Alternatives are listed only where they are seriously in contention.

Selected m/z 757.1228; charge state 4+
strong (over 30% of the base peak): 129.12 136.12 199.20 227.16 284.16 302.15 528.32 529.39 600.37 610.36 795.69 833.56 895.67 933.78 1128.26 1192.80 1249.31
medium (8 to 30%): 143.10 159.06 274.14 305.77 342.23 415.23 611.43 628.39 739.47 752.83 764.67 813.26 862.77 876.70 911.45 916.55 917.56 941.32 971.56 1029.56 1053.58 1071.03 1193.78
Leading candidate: LIDWLEDAESHLDSELEISNDPDKIK via the M+1 peak (90%)
PTMs: none; Molecular formula: C132H206N32O49; Monoisotopic mass: 3023.4611 Da; Matched intensity: 52%; Cleavages seen: 11 of 25; Taxon: Mus musculus; Precursor neutral mass: 3024.462 Da (M+1 peak); Order taken from the database: D7-S14, E15-E17, N20-D21, P22-K26
Labelled peaks: {"a2": 199.20, "b4": 528.32, "y24+++ or b16++": 933.78, "y21++": 1192.80, "y22+++": 833.56, "b2": 227.16, "y21+++": 795.69, "y5": 600.37, "y20++": 1128.26, "y22++": 1249.31, "y1-H2O": 129.12, "y8": 916.55, "imm. W": 159.06, "b3": 342.23, "y7++": 415.23, "y25+++": 971.56, "b14++": 813.26, "y9": 1029.56}

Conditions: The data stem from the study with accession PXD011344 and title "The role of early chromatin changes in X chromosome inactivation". This one is from Mus musculus. Recorded for this sample: strain: TX1072 female embryonic stem cell line or derived clone; material: embryonic stem cell nuclear extract; extract: anti-FLAG immunoprecipitation, on-bead digest. enzyme=trypsin. Spectra from Orbitrap Fusion, fragmentation method HCD. Fragments were measured at unit resolution, so match them within 0.5 m/z.